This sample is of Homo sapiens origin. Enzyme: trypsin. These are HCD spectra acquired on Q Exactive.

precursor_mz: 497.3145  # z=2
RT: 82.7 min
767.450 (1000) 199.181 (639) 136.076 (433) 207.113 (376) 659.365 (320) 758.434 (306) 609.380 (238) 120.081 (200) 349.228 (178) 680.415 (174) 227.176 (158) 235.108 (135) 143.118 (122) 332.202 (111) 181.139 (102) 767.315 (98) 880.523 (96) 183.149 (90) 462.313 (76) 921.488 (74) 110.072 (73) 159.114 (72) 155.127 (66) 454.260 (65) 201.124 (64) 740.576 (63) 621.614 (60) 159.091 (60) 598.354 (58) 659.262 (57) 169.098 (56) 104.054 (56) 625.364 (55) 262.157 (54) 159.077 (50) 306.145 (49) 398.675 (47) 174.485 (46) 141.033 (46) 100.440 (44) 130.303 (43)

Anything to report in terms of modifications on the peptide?
Yes, the peptide is modified: a heavy SILAC label on R9.

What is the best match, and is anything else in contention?
LLSAFLPAR(+6.02)
Chance of being right: 99%
Other possibilities: nothing close

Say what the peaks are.
immonium F = 120.081, int. SA = 159.077, int. PA = 169.098, y1 = 181.139, a2 = 199.181, int. LS = 201.124, b2 = 227.176, int. SAF = 306.145, y3-NH3 = 332.202, y3 = 349.228, y4 = 462.313, y5 = 609.380, y6 = 680.415, y7 = 767.450

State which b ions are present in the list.
b2.

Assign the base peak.
The signal at m/z 767.450 is annotated y7: the last 7 residues (SAFLPAR), charge 1+.

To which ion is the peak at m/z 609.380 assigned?
Peak m/z 609.380 -> y5: the last 5 residues (FLPAR), charge 1+.